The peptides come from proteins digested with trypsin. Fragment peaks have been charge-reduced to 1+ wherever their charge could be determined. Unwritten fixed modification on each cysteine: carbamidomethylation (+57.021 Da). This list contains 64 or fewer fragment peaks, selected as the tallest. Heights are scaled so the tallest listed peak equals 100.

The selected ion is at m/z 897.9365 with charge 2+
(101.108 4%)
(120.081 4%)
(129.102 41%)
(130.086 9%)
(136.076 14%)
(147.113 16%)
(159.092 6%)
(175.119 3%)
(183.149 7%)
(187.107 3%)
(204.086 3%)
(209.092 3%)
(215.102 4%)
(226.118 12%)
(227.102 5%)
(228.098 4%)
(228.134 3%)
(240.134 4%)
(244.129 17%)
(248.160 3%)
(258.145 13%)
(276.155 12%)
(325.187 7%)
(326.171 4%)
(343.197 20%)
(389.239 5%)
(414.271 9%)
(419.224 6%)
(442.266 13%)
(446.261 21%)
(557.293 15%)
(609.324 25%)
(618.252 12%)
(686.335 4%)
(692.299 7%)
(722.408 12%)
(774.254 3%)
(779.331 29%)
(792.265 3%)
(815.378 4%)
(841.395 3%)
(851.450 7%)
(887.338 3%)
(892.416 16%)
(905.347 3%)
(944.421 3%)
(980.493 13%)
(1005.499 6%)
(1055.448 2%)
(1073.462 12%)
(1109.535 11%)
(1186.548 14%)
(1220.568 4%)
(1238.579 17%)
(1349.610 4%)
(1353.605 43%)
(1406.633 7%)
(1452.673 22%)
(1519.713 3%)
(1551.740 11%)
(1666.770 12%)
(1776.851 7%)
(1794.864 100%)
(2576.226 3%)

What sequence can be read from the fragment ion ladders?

The neutral mass of the precursor (m/z 897.9365, 2+) is 1793.858 Da.

y-ion ladder, read starting at the C-terminus, from H2O plus a proton (19.018):
y1 147.113: +128.095 = K
y2 276.155: +129.042 = E
y3 389.239: +113.084 = L/I
y4 446.261: +57.022 = G
y5 609.324: +163.063 = Y
y6 722.408: +113.084 = L/I
y7 851.450: +129.042 = E
y8 980.493: +129.043 = E
y9 1109.535: +129.042 = E
y10 1238.579: +129.044 = E
y11 1353.605: +115.026 = D
y12 1452.673: +99.068 = V
y13 1551.740: +99.067 = V
y14 1666.770: +115.030 = D
Step from the last y ion to MH+: 128.10 = K

b ladder, read from the N-terminal end, beginning with a proton (1.007):
b2 244.129: +243.122 = a gap that could be D + K, or R + S
b3 343.197: +99.068 = V
b4 442.266: +99.069 = V
b5 557.293: +115.027 = D
b6 686.335: +129.042 = E
b7 815.378: +129.043 = E
b8 944.421: +129.043 = E
b9 1073.462: +129.041 = E
b10 1186.548: +113.086 = L/I
b11 1349.610: +163.062 = Y
b12 1406.633: +57.023 = G
b13 1519.713: +113.080 = L/I
Beyond the last b ion, up to the whole peptide (MH+, less water): 257.14 = a gap that could be E + K, or R + T

Match = KDVVDEEEEIYGLEK, mass (calc.) = 1793.857 Da. The mass differences alone cannot distinguish L from I.

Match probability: 0.99
Annotated peaks: 101.108 is a1, 129.102 is y1-H2O, 130.086 is y1-NH3, 136.076 is imm(Y), 147.113 is y1, 187.107 is int(DV-CO), 215.102 is int(DV), 226.118 is b2-H2O, 227.102 is b2-NH3, 244.129 is b2, 258.145 is y2-H2O, 276.155 is y2, 325.187 is b3-H2O, 326.171 is b3-NH3, 343.197 is b3, 389.239 is y3, 414.271 is a4, 442.266 is b4, 446.261 is y4, 557.293 is b5, 609.324 is y5, 686.335 is b6, 722.408 is y6, 815.378 is b7, 851.450 is y7, 944.421 is b8, 980.493 is y8, 1055.448 is b9-H2O, 1073.462 is b9, 1109.535 is y9, 1186.548 is b10, 1220.568 is y10-H2O, 1238.579 is y10, 1349.610 is b11, 1353.605 is y11, 1406.633 is b12, 1452.673 is y12, 1519.713 is b13, 1551.740 is y13, 1666.770 is y14, 1794.864 is parent